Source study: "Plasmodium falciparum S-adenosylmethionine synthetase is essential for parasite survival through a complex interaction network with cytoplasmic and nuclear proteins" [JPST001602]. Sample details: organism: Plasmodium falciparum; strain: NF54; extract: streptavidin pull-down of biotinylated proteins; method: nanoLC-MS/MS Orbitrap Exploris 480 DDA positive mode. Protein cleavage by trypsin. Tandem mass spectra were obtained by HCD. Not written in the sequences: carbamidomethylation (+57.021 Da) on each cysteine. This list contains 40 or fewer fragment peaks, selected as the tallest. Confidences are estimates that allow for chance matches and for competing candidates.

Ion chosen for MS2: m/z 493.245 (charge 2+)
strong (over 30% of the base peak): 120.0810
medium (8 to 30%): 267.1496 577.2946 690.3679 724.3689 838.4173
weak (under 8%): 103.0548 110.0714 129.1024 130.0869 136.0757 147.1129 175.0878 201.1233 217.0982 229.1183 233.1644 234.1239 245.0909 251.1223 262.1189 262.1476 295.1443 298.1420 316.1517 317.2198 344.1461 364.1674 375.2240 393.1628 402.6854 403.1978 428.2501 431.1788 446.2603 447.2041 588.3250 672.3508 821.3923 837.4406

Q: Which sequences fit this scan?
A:
- FNFMEGLK (confident)

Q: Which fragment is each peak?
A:
147.1129 → y1
317.2198 → y3
446.2603 → y4
577.2946 → y5
724.3689 → y6
838.4173 → y7
262.1189 → b2
129.1024 → y1-H2O
130.0869 → y1-NH3
428.2501 → y4-H2O
821.3923 → y7-NH3
245.0909 → b2-NH3
234.1239 → a2
120.0810 → immonium F